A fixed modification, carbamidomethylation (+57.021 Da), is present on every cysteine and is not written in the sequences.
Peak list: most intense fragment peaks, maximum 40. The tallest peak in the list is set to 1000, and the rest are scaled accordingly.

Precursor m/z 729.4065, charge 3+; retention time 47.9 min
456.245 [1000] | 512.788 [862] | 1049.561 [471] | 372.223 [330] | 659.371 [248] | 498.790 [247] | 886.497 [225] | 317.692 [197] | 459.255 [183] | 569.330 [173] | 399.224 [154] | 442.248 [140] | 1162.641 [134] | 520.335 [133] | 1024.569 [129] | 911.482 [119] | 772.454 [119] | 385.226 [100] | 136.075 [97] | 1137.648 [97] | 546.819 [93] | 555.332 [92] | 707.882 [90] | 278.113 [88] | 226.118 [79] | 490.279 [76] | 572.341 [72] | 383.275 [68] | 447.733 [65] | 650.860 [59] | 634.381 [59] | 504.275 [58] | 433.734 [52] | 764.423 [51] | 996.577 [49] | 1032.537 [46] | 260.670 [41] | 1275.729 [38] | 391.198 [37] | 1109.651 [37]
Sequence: RLIHNYNLIYNLSLSPQK
Assignment confidence: 0.99
Monoisotopic mass: 2185.2008 Da; Mass error: -1.4 ppm; Bonds covered: 13 of 17; From protein: Uncharacterized protein C1orf87 (C1orf87, Q8N0U7); Taxon: Homo sapiens; Neutral mass: 2185.198 Da
Annotation:
mz,ion
372.223,y3
459.255,y4
572.341,y5
659.371,y6
772.454,y7
886.497,y8
1049.561,y9
1162.641,y10
1275.729,y11
383.275,b3
520.335,b4
260.670,b4 2+
634.381,b5
317.692,b5 2+
399.224,b6 2+
911.482,b7
456.245,b7 2+
1024.569,b8
512.788,b8 2+
1137.648,b9
569.330,b9 2+
650.860,b10 2+
707.882,b11 2+
764.423,b12 2+
1032.537,y9-NH3
447.733,b7-NH3 2+
504.275,b8-NH3 2+
996.577,a8
1109.651,a9
226.118,int(PQ)
278.113,int(NY)
391.198,int(YNL)
136.075,Y immonium

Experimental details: Taxon: Homo sapiens. Enzymatic digestion was performed using trypsin. Acquired with HCD fragmentation.